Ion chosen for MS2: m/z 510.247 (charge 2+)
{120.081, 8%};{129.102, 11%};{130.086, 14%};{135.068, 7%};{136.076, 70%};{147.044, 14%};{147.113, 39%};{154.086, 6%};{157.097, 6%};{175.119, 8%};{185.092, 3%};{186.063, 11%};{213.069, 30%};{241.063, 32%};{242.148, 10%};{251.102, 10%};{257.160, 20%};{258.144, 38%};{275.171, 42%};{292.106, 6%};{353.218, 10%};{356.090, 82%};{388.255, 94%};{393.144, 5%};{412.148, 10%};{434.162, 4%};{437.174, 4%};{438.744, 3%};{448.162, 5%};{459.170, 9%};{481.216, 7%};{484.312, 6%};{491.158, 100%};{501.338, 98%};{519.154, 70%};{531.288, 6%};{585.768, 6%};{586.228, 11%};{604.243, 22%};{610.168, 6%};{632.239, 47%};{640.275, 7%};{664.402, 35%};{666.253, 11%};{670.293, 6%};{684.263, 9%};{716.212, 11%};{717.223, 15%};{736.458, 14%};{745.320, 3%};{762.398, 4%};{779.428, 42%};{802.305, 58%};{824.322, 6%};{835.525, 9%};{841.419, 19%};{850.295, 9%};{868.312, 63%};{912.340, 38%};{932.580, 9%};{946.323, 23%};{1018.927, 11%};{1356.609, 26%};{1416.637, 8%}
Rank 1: C[Pyro-carbamidomethyl]PDYIIQK [probable]
Theoretical neutral mass: 1018.4794 Da
Explained intensity: 64%
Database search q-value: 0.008
Order taken from the database: none
Interpreted peaks: 129.102: y(1)-H2O+, 130.086: y(1)-NH3+, 136.076: imm. Y, 147.113: y(1)+, 213.069: a(2)+, 241.063: b(2)+, 242.148: int IQ, 257.160: y(2)-H2O+, 258.144: y(2)-NH3+, 275.171: y(2)+, 356.090: b(3)+, 388.255: y(3)+, 438.744: y(7)++, 484.312: y(4)-NH3+, 491.158: a(4)+, 501.338: y(4)+, 519.154: b(4)+, 604.243: a(5)+, 632.239: b(5)+, 664.402: y(5)+, 745.320: b(6)+, 762.398: y(6)-NH3+, 779.428: y(6)+

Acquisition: The sample was obtained from Mus musculus. The study identifies proteins interacting with the coinhibitory receptor PD-1 in primary mouse CD4+ effector T cells by affinity purification of endogenously Twin-Strep-tagged PD-1 followed by mass spectrometry. Cells from PD-1-OST knock-in mice and from wild-type control mice were left unstimulated or treated with pervanadate for 2, 5 or 15 min, in three independent biological replicates. Conditions of this sample: material: CD4+ effector T cells; extract: Strep-Tactin affinity purification of PD-1 complexes. Protein digestion was performed with trypsin. The instrument in this experiment was Orbitrap Fusion Lumos. Multiply charged fragments may be listed at their singly charged m/z, since the data were charge-deconvoluted.